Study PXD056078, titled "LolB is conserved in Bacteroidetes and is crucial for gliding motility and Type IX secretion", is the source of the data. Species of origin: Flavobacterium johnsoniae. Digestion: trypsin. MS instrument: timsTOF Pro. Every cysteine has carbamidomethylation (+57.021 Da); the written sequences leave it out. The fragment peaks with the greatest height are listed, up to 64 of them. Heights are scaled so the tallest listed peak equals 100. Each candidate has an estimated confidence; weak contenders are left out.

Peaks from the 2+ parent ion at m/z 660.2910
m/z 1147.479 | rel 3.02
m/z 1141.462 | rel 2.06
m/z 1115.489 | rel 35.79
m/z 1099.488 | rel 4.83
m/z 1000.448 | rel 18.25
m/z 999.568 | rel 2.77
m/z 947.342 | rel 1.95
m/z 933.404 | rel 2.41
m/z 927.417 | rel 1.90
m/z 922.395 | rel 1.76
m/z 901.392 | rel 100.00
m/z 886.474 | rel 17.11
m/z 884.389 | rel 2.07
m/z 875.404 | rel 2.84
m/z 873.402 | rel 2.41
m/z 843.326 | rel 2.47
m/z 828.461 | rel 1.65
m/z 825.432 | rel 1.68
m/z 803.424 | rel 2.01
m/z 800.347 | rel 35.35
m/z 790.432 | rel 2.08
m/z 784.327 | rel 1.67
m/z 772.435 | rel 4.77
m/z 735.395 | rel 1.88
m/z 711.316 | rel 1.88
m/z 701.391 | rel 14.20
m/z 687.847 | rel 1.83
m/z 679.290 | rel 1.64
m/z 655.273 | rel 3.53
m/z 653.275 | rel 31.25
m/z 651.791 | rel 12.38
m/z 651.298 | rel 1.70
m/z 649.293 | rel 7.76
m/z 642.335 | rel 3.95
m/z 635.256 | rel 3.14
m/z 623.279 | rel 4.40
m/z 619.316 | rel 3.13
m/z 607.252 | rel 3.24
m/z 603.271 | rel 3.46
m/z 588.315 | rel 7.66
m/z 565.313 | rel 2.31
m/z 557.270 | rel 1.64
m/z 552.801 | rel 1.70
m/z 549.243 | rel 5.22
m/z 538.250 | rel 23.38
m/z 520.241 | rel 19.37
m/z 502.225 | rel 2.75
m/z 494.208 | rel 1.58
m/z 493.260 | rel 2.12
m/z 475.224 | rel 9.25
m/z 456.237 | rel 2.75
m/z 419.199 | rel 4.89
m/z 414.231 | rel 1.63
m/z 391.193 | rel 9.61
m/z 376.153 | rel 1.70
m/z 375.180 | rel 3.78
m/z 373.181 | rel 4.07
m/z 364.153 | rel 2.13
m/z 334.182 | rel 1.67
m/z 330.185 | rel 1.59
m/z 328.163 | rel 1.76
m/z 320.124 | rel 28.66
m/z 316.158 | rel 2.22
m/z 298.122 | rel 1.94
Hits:
* GFDVTFDTMMR, probability 0.99
Mods: none
Molecular formula: C57H86N14O18S2
Theoretical neutral mass: 1318.5686 Da
Error: -0.9 ppm
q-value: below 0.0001
Order not shown by the fragments: G1-F2, T8-R11
Matched peaks: 320.124 b3+, 364.153 internal-TFD, 419.199 b4+, 502.225 b5-H2O+, 520.241 b5+, 538.250 y4+, 549.243 y9-H2O++, 649.293 b6-H2O+, 653.275 y5+, 800.347 y6+, 901.392 y7+, 1000.448 y8+, 1115.489 y9+
Further peaks fit a co-eluting peptide: SSFINALIGQDR, 2+, precursor 660.85. Ions: 475.224 y4+, 588.315 y5+, 701.391 y6+, 772.435 y7+, 886.474 y8+